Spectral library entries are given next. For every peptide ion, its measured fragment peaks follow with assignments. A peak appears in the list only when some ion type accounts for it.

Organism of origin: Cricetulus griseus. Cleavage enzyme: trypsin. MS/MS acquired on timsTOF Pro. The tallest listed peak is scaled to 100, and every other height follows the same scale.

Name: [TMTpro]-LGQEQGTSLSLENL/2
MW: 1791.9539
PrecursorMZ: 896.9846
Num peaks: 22
101.071 10 immonium Q
246.143 7 y2
401.240 20 int(SLSL)
418.302 6 b1
443.249 8 int(LSLE)
475.320 11 b2
575.296 7 y5
603.375 32 b3
704.422 15 a4
732.417 55 b4
832.488 6 a5
860.472 73 b5
888.477 9 precursor-NH3²⁺
899.486 6 b6-H2O
917.500 45 b6
1000.534 22 b7-H2O
1018.546 72 b7
1087.577 100 b8-H2O
1105.585 19 b8
1200.650 44 b9-H2O
1218.663 11 b9
1400.769 6 b11-H2O
Assignment confidence: 0.99